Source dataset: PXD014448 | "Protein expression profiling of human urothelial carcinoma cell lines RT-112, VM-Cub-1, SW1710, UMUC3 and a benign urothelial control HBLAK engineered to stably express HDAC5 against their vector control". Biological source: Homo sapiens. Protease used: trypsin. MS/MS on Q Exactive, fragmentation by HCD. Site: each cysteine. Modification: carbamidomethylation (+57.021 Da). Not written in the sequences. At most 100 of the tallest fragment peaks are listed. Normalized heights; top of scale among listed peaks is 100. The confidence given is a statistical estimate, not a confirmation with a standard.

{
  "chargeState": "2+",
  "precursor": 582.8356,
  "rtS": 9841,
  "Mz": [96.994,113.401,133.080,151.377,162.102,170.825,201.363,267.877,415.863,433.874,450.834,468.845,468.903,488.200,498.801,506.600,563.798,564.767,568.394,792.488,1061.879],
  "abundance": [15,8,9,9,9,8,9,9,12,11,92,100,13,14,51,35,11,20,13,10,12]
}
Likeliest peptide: SGIDFGSLLKK
Posterior probability: 0.60
Peak annotations:
792.488,y7